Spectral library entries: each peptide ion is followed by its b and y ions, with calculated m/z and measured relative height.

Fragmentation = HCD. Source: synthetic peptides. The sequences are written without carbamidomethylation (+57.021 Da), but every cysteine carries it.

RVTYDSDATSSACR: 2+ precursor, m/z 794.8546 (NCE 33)
175.119 29 y1
635.315 100 b5
752.336 100 y7
837.374 86 b7
954.395 86 y9
1432.601 14 y13

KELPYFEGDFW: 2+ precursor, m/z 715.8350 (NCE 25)
205.097 88 y1
258.145 3 b2
352.166 54 y2
371.229 66 b3
468.282 3 b4
524.214 7 y4
540.256 4 b9++
613.790 6 b10++
631.345 23 b5
653.257 14 y5
778.413 28 b6
800.325 16 y6
907.456 34 b7
963.388 3 y7
964.477 7 b8
1060.441 56 y8
1079.504 78 b9
1173.525 5 y9
1226.573 100 b10

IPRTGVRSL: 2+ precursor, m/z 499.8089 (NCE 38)
132.102 5 y1
219.134 5 y2
367.245 2 b3
390.746 9 b7++
394.741 2 y7++
434.262 7 b8++
443.267 100 y8++
525.314 1 b5
531.325 5 y5
624.383 3 b6
632.373 15 y6

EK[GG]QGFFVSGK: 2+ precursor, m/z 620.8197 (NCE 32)
147.113 13 y1
204.134 31 y2
269.155 4 y5++
291.166 100 y3
371.200 7 y7++
372.188 13 b2
390.235 33 y4
500.246 9 b3
537.303 31 y5
556.298 7 y9++
684.372 10 y6
704.336 1 b5
741.393 50 y7
869.452 31 y8

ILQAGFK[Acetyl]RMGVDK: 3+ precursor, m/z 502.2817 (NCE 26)
147.113 5 y1
227.175 14 b2
262.140 4 y2
355.234 4 b3
438.242 2 y7++
511.776 2 y8++
540.287 19 y9++
575.805 49 y10++
639.835 100 y11++
696.377 54 y12++
875.477 2 y7
1079.567 3 y9
1150.604 2 y10

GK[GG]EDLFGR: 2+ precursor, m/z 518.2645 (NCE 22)
175.119 6 y1
232.140 20 y2
300.167 36 b2
379.209 20 y3
429.209 17 b3
489.754 42 y7++
492.293 9 y4
607.320 24 y5
657.320 18 b5
736.362 100 y6
804.389 14 b6

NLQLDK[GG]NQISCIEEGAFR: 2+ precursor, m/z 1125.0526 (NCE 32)
175.119 12 y1
228.134 20 b2
322.187 13 y2
356.193 50 b3
393.224 4 y3
450.246 42 y4
469.277 7 b4
579.289 29 y5
584.304 4 b5
708.331 35 y6
821.415 15 y7
826.442 10 b6
981.446 18 y8
1068.478 100 y9
1181.562 34 y10
1309.620 22 y11
1423.663 27 y12
1665.801 7 y13
1780.828 8 y14